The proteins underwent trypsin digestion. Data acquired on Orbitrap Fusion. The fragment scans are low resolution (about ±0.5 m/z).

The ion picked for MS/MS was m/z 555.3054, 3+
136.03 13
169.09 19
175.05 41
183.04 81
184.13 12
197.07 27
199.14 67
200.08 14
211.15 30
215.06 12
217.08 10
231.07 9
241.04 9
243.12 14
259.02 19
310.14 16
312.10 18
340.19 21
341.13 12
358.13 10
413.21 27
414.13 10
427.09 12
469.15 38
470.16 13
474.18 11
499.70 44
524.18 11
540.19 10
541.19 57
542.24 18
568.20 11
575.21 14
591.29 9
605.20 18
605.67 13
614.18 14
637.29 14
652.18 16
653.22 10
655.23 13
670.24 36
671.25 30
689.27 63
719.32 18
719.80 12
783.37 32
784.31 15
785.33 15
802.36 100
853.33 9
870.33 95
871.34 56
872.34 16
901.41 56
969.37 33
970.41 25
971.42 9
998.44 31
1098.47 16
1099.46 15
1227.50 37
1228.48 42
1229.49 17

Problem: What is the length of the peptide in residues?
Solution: Its length is 14 residues.

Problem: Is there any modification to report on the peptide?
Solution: None to report.

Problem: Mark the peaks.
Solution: {"y1 +R": 175.05, "y2 +H": 312.10, "y3 +T": 413.21, "y4 +Q": 541.19, "y5 +E": 670.24, "y6 +L": 783.37, "y7 +S": 870.33, "y8 +V": 969.37, "y9 +E": 1098.47, "y10 +E": 1227.50, "y10++": 614.18, "y12++ +PI": 719.32, "y4-NH3": 524.18, "y7-NH3": 853.33, "y10-H2O++": 605.20, "a2": 199.14, "y3 M+1": 414.13, "y4 M+1": 542.24, "y6 M+1": 784.31, "y7 M+1": 871.34, "y8 M+1": 970.41}

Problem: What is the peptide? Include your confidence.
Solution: LIPIEEVSLEQTHR (confidence 99%)